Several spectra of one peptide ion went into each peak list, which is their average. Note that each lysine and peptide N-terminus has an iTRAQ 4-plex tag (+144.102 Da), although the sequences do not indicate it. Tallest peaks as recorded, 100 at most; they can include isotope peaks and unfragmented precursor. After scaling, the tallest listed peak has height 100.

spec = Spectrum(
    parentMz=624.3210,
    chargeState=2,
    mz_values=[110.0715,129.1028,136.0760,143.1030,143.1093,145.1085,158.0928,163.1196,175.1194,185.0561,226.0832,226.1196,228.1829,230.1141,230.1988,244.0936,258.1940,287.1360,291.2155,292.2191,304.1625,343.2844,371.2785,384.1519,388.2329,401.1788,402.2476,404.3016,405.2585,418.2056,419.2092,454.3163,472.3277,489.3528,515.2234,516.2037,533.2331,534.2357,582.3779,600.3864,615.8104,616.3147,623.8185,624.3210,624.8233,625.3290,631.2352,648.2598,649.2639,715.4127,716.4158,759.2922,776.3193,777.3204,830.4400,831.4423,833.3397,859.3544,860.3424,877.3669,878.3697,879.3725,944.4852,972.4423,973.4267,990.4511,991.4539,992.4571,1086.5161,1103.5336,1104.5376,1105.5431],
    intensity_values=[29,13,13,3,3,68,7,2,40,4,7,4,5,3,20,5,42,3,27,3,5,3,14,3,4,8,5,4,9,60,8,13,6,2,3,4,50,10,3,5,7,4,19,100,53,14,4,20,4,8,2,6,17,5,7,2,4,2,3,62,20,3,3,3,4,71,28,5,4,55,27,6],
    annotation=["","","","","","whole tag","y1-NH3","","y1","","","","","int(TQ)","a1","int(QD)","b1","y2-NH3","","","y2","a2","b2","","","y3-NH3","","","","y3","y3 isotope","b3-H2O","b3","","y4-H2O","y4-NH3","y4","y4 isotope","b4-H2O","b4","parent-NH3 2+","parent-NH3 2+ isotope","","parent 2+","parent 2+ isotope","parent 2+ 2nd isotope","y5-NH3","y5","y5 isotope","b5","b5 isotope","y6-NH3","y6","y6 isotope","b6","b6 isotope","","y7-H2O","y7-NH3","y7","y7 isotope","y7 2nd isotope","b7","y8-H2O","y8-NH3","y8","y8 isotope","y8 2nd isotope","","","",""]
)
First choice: IITQDDNER
Estimated probability: 99%
Elemental formula: C48[13C]3H86N15[15N]O20
Intensity explained: 77%
Bond coverage: 8 of 8
Taxon: Plasmodium falciparum
Order not shown by the fragments: none

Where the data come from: Taxonomy: Plasmodium falciparum. The fragmentation method was HCD.